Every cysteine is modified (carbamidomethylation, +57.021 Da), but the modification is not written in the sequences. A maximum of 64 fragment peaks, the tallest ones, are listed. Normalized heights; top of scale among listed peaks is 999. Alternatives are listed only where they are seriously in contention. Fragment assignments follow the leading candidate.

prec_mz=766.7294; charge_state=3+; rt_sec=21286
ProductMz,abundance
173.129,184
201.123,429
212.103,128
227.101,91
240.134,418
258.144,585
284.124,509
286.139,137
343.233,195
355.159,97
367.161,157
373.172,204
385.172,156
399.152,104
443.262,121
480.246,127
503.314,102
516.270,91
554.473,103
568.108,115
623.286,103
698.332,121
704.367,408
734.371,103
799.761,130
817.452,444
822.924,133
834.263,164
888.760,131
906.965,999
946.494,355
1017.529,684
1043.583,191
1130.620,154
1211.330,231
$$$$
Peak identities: {"503.314": "y4", "1043.583": "y10", "822.924": "y15++", "906.965": "y17++", "201.123": "b2", "258.144": "b3", "240.134": "b3-H2O", "173.129": "a2", "284.124": "int. DPA", "286.139": "int. GLD", "373.172": "int. SGLD", "399.152": "int. DPAD"}
Suggested sequence: ISGLDPADPNFQGQANAVKLDK
ID confidence: probable
Molecular formula: C100H160N28O34 | Precursor error: +0.5 ppm | Explained intensity: 48% | Cleavages seen: 6 of 21 | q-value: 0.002 | Source protein: PLAT domain-containing protein (TRIADDRAFT_64060, B3S1S4) | Measured neutral mass: 2297.166 Da

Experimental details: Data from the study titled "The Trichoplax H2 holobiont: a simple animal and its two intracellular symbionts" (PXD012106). Sample: Trichoplax sp. H2. Enzyme used for proteolysis: trypsin. Acquisition details: instrument Q Exactive, fragmentation HCD.